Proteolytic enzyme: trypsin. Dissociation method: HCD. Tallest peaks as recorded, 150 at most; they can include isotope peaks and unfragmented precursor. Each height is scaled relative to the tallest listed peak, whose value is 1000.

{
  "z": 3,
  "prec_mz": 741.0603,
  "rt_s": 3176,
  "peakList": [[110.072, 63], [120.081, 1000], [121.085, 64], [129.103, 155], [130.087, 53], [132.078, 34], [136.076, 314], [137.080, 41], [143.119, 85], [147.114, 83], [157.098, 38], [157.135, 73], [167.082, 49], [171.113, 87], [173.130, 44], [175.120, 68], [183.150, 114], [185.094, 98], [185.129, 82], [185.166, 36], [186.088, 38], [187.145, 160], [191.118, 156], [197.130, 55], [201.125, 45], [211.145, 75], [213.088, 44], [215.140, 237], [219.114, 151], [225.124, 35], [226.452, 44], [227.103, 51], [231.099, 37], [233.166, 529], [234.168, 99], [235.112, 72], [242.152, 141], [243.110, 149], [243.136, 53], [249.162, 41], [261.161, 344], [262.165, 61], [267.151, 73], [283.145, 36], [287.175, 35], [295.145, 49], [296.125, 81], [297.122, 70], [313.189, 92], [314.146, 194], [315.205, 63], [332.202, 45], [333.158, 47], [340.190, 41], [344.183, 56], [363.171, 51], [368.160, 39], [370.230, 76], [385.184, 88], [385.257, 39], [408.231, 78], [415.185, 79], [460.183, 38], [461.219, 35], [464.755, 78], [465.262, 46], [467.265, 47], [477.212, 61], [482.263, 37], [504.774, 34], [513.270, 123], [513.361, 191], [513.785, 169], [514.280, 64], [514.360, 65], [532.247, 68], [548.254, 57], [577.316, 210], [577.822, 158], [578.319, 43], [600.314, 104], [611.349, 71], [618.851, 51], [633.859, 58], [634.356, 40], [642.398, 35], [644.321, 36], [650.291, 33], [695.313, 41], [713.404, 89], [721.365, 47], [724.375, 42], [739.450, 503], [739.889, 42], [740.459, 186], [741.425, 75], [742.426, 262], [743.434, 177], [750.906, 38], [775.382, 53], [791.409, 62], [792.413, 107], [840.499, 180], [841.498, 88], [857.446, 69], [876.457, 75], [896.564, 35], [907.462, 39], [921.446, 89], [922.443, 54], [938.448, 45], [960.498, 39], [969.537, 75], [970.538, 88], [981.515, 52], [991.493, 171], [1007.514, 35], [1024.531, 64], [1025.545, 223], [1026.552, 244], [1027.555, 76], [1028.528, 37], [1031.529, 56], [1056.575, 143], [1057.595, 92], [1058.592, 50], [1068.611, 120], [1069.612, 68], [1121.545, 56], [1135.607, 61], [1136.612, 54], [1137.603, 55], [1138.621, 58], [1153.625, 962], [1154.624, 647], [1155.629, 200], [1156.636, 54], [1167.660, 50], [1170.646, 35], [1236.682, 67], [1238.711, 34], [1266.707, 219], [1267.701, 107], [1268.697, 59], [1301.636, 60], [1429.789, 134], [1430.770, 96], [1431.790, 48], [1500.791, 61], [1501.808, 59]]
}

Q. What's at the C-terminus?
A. Lysine [K].

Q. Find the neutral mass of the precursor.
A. It is 2220.159 Da, since (m/z − 1.00728) × 3 gives that value.

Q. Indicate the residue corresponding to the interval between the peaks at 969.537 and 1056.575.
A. Subtraction gives 87.038, which matches the residue mass of serine (S) (87.032).

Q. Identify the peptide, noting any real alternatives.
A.
1. IFFANQAYLPSETPEPLRK | 99%

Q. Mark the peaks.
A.
m/z 120.08: Imm-F
m/z 121.09: Imm-F isotope
m/z 129.10: y1-H2O
m/z 130.09: y1-NH3
m/z 136.08: Imm-Y
m/z 137.08: Imm-Y isotope
m/z 147.11: y1
m/z 157.10: int PS-CO
m/z 167.08: int PS-H2O
m/z 183.15: int LP-CO
m/z 185.09: int PS
m/z 186.09: int AN
m/z 191.12: int FA-CO
m/z 211.15: int LP
m/z 213.09: int ET-H2O
m/z 219.11: int FA
m/z 227.10: int PE
m/z 231.10: int ET
m/z 233.17: a2
m/z 234.17: a2 isotope
m/z 243.11: int NQ
m/z 261.16: b2
m/z 262.17: b2 isotope
m/z 267.15: int FF-CO
m/z 295.15: int FF
m/z 313.19: y5-NH3(2+)
m/z 314.15: int ANQ
m/z 333.16: int FAN
m/z 340.19: int EPL
m/z 363.17: int QAY
m/z 370.23: y6(2+)
m/z 385.18: int ANQA
m/z 408.23: b3
m/z 415.19: int PSET
m/z 461.22: int FANQ
m/z 477.21: int NQAY
m/z 577.32: y10(2+)
m/z 577.82: y10(2+) isotope
m/z 578.32: y10(2+) 2nd isotope
m/z 633.86: y11(2+)
m/z 634.36: y11(2+) isotope
m/z 642.40: y5
m/z 721.37: b6
m/z 739.45: y6
m/z 740.46: y6 isotope
m/z 750.91: y13(2+)
m/z 775.38: b7-NH3
m/z 792.41: b7
m/z 840.50: y7
m/z 841.50: y7 isotope
m/z 938.45: b8-NH3
m/z 969.54: y8
m/z 970.54: y8 isotope
m/z 1056.58: y9
m/z 1135.61: y10-H2O
m/z 1136.61: y10-H2O isotope
m/z 1153.63: y10
m/z 1154.62: y10 isotope
m/z 1155.63: y10 2nd isotope
m/z 1156.64: y10 3rd isotope
m/z 1266.71: y11
m/z 1267.70: y11 isotope
m/z 1268.70: y11 2nd isotope
m/z 1429.79: y12

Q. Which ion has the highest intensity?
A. The peak at m/z 120.081 comes from Imm-F, that is, the immonium ion of phenylalanine.

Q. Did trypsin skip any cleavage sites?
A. The count is 1, after R18.